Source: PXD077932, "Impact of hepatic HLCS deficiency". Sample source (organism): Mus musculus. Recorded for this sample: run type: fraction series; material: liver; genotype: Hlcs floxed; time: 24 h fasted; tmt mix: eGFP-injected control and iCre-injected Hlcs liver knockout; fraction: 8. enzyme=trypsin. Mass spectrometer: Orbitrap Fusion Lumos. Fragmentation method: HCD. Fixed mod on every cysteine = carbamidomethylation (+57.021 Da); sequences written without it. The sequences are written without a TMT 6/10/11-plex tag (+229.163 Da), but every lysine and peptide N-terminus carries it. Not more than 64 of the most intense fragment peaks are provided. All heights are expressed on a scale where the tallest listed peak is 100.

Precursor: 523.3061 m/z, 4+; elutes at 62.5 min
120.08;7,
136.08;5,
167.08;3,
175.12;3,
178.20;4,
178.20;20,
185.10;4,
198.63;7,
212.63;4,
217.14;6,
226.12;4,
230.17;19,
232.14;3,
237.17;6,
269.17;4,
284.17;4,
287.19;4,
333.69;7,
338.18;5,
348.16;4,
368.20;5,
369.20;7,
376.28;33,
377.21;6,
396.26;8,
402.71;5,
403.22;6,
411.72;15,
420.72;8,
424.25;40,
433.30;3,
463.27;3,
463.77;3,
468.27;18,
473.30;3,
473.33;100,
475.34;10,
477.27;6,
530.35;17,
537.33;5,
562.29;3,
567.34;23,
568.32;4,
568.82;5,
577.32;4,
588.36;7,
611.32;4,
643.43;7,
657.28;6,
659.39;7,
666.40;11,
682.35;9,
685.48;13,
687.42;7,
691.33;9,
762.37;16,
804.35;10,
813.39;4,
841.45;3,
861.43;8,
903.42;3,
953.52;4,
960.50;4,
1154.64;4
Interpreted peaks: {"y1": 376.28, "y2": 473.33, "y2²⁺": 237.17, "y3": 588.36, "y4": 687.42, "b1": 287.19, "b2": 424.25, "b2²⁺": 212.63, "b3": 537.33, "b3²⁺": 269.17, "b4²⁺": 333.69, "b5²⁺": 377.21, "b6²⁺": 420.72, "b7": 953.52, "b7²⁺": 477.27, "b9²⁺": 577.32, "b5-H2O²⁺": 368.20, "b6-H2O²⁺": 411.72, "b7-H2O²⁺": 468.27, "b9-H2O²⁺": 568.32, "a2": 396.26, "internal LSH": 338.18, "cleaved tag": 230.17, "b9-H2O²⁺ isotope": 568.82}
Rank 1: GHLESSLLSHLVDPK (very strong, 99%)
PTMs: only the fixed ones
Theoretical neutral mass: 2089.1937 Da
Precursor mass error: +0.7 ppm
Explained intensity: 54%
Neutral mass: 2089.195 Da
Residues the ladder does not order: L8-S9, H10-L11